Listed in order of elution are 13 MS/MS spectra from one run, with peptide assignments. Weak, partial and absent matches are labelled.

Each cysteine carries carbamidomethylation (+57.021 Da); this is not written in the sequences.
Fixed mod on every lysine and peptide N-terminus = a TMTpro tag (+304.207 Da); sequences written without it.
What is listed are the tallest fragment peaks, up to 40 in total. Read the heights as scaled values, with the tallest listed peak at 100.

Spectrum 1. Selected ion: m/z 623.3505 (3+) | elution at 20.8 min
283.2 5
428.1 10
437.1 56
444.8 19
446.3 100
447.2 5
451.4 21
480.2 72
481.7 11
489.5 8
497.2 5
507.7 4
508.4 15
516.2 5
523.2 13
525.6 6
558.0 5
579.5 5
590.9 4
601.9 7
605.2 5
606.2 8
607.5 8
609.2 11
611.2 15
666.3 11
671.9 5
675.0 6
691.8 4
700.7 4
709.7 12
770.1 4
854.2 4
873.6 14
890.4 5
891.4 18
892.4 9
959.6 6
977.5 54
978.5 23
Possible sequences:
1. EASVQSAPQGGTK [98%]
Bonds covered: 5 of 12 | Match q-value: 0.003 | Stretches of unproven order: E1-S6, P8-Q9, G11-T12
Annotated peaks:
451.4: y1
609.2: y3
666.3: y4
891.4: y6
446.3: y6^2+
481.7: y7^2+
977.5: b7
601.9: b9^2+
437.1: y6-18^2+
444.8: b6-18^2+
480.2: b7-18^2+
892.4: y6 isotope
978.5: b7 isotope

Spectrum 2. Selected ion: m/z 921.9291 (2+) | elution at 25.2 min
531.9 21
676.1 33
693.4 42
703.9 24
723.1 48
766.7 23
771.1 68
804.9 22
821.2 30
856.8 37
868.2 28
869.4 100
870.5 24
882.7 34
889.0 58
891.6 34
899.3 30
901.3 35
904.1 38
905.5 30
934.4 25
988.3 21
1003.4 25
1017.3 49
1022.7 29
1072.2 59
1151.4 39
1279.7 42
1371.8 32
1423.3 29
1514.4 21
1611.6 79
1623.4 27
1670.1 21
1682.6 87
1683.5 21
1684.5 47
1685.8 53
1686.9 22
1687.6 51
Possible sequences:
1. SSDEVSLEESEDGR [90%]
Bonds covered: 5 of 13 | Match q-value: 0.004 | Taxon: Mus musculus | Stretches of unproven order: S1-E4, V5-S6, E9-D12, G13-R14
Annotated peaks:
821.2: y7
934.4: y8
723.1: b4
1151.4: b8
1611.6: b12
1003.4: y9-18

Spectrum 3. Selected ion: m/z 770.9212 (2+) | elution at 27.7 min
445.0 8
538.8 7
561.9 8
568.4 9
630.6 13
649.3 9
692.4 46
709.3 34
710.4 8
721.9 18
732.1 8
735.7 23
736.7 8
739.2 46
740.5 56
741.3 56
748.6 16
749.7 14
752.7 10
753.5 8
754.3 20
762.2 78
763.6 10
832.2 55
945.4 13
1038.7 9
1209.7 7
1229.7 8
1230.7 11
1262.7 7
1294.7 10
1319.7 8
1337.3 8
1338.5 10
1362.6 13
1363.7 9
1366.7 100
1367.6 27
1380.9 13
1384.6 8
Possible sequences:
1. TFRPPYYHR [98%]
Bonds covered: 4 of 8 | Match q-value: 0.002 | Taxon: Mus musculus | Stretches of unproven order: F2-R3, P4-Y7
Annotated peaks:
832.2: y6
568.4: y8^2+
709.3: b3
1229.7: b7
1366.7: b8
692.4: b3-17
762.2: p-18^2+
710.4: b3 isotope
1367.6: b8 isotope

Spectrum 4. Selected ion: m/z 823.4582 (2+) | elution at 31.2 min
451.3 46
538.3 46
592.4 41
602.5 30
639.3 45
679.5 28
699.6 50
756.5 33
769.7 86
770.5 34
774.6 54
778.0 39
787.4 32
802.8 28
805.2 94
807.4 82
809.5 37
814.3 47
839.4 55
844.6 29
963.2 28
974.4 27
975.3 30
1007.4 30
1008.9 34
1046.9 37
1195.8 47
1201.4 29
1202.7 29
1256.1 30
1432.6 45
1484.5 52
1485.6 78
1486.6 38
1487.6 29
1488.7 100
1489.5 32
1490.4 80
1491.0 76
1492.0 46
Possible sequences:
1. SLSSCPATSK [99%]
Bonds covered: 6 of 9 | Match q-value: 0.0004 | Taxon: Mus musculus | Stretches of unproven order: S1-S3, P6-A7
Annotated peaks:
451.3: y1
538.3: y2
639.3: y3
807.4: y5
592.4: b3
679.5: b4
839.4: b5
1007.4: b7
1195.8: b9
814.3: p-18^2+

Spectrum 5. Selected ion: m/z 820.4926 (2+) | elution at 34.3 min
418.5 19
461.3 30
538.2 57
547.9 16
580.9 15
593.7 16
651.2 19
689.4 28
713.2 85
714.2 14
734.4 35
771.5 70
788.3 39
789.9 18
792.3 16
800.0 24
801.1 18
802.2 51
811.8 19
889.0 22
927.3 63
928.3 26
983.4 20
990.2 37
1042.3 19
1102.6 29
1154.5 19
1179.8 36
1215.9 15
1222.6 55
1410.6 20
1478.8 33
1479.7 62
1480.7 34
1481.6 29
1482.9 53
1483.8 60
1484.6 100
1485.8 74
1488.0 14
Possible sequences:
1. RHDYLLSK [98%]
Bonds covered: 5 of 7 | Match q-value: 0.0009 | Taxon: Mus musculus | Stretches of unproven order: Y4-L5, S7-K8
Annotated peaks:
538.2: y2
651.2: y3
927.3: y5
1042.3: y6
1179.8: y7
461.3: b1
713.2: b3
1102.6: b6
811.8: p-18^2+
714.2: b3 isotope
928.3: y5 isotope

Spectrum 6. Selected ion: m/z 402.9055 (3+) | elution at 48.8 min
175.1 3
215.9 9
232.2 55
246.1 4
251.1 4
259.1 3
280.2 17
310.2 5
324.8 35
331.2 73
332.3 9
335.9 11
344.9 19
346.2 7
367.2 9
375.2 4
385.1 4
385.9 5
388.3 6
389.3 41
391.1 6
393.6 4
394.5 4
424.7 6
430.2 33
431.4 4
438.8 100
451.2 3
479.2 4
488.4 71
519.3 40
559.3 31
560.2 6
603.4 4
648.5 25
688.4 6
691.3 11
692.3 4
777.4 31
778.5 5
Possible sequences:
1. TIEEVVGR [99%]
Bonds covered: 6 of 7 | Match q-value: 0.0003 | Taxon: Mus musculus | Stretches of unproven order: T1-I2
Annotated peaks:
175.1: y1
232.2: y2
331.2: y3
430.2: y4
215.9: y4^2+
559.3: y5
280.2: y5^2+
688.4: y6
344.9: y6^2+
519.3: b2
648.5: b3
777.4: b4
389.3: b4^2+
438.8: b5^2+
488.4: b6^2+
335.9: y6-18^2+
431.4: y4 isotope
560.2: y5 isotope
778.5: b4 isotope

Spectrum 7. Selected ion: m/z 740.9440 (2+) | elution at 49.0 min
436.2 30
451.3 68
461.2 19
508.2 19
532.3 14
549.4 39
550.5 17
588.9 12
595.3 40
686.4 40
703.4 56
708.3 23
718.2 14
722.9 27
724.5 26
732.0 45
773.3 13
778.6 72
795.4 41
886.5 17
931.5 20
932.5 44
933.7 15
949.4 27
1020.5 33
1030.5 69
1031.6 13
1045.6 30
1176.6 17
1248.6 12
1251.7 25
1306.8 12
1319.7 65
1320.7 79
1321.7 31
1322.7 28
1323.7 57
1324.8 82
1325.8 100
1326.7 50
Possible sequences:
1. MIHSLSGK [99%]
Bonds covered: 7 of 7 | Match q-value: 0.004 | Taxon: Mus musculus | Stretches of unproven order: none
Annotated peaks:
451.3: y1
508.2: y2
595.3: y3
708.3: y4
795.4: y5
932.5: y6
1045.6: y7
436.2: b1
549.4: b2
686.4: b3
773.3: b4
886.5: b5
1030.5: b7
532.3: b2-17
732.0: p-18^2+
550.5: b2 isotope
933.7: y6 isotope
1031.6: b7 isotope

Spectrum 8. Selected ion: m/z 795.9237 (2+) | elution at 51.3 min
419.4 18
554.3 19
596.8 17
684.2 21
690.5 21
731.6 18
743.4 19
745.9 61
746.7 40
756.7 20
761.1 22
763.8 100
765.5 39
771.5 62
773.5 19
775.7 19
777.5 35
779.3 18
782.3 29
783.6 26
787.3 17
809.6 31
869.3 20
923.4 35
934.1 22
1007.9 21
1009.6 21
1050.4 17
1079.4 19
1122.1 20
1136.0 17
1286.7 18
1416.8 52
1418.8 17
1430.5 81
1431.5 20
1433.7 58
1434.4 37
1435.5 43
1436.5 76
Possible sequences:
1. NYPIMNLHER [90%]
Bonds covered: 4 of 9 | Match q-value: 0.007 | Stretches of unproven order: P3-M5, N6-E9
Annotated peaks:
1009.6: y8
419.4: b1
923.4: b5
1416.8: b9
782.3: y6-17
554.3: y4 or a2

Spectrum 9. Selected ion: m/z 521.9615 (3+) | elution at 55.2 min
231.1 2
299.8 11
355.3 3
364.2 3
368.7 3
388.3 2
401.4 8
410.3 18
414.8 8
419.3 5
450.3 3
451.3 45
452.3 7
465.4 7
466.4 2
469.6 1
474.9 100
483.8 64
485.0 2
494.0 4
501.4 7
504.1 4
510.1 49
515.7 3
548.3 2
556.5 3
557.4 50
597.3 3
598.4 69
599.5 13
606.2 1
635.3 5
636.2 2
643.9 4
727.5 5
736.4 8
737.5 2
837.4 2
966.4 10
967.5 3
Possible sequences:
1. QAMTTEFK [99%]
Bonds covered: 5 of 7 | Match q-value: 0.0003 | Taxon: Mus musculus | Stretches of unproven order: Q1-M3
Annotated peaks:
451.3: y1
598.4: y2
299.8: y2^2+
727.5: y3
364.2: y3^2+
414.8: y4^2+
465.4: y5^2+
635.3: b3
736.4: b4
368.7: b4^2+
837.4: b5
419.3: b5^2+
966.4: b6
483.8: b6^2+
557.4: b7^2+
410.3: b5-18^2+
474.9: b6-18^2+
548.3: b7-18^2+
452.3: y1 isotope
599.5: y2 isotope
636.2: b3 isotope
737.5: b4 isotope
967.5: b6 isotope

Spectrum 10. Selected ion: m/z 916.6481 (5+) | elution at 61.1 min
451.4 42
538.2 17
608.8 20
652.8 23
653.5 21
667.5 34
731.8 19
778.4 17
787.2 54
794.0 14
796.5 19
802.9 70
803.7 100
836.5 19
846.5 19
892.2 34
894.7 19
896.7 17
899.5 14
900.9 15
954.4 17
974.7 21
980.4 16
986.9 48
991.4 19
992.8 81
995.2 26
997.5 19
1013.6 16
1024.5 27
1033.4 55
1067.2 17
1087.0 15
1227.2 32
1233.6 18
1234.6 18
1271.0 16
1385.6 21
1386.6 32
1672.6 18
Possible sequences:
1. NIQQDNSEAGTQPQVQTDGQQTSQSPPSPELTSEESK [60%]
2. none of these [40%]
Annotated peaks:
451.4: y1
538.2: y2
667.5: y3
796.5: y4
802.9: y12^2+
846.5: y13^2+
954.4: y15^2+
1233.6: b8
652.8: b9^2+
778.4: y4-18
1234.6: b8 isotope

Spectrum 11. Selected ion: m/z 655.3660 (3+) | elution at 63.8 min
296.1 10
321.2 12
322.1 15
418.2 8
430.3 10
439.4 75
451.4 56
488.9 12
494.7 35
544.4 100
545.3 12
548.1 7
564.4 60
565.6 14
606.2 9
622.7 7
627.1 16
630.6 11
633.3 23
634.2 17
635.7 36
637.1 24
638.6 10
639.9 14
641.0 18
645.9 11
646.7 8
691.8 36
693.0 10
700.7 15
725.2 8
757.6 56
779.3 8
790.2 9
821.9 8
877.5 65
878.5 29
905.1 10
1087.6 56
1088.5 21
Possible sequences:
1. GEPAEAEVPSEIK [90%]
Bonds covered: 5 of 12 | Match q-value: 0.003 | Taxon: Mus musculus | Stretches of unproven order: G1-A6, P9-E11
Annotated peaks:
451.4: y1
564.4: y2
877.5: y5
439.4: y5^2+
488.9: y6^2+
430.3: b6^2+
494.7: b7^2+
1087.6: b8
544.4: b8^2+
700.7: b11^2+
757.6: b12^2+
691.8: b11-18^2+
565.6: y2 isotope
878.5: y5 isotope
1088.5: b8 isotope

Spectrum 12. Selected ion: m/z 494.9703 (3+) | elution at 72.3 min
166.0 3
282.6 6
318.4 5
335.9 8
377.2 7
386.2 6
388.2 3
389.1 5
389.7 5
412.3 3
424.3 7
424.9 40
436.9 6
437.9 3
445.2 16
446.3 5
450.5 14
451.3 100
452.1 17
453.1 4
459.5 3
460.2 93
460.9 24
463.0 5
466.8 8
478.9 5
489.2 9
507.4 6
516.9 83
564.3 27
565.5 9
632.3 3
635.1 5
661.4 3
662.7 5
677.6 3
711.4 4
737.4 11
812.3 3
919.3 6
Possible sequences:
1. QCALAALK [45%]
2. QCLAAALK [15%]
3. none of these [40%]
Annotated peaks under the best match:
451.3: y1
564.3: y2
282.6: y2^2+
318.4: y3^2+
424.9: b5^2+
919.3: b6
460.2: b6^2+
516.9: b7^2+
489.2: p-18^3+
452.1: y1 isotope
565.5: y2 isotope

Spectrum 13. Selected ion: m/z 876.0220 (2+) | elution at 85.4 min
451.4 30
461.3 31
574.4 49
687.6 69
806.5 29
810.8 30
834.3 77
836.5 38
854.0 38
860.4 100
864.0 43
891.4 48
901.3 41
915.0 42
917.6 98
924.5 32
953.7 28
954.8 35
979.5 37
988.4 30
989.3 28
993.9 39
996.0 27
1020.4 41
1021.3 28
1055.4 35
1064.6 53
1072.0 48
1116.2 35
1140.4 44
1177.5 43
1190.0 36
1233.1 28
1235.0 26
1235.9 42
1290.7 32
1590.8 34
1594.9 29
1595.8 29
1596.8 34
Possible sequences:
1. TLFPPQPQSK [55%]
2. none of these [45%]
Annotated peaks:
451.4: y1
891.4: y5
860.4: b5
988.4: y6 or b6

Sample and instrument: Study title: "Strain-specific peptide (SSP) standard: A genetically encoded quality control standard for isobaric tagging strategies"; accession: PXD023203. The sample was sourced from Mus musculus. The digest was prepared with trypsin. The measurements used Orbitrap Eclipse as the mass spectrometer and CID for fragmentation. Fragment masses are of low resolution, good to about 0.5 m/z.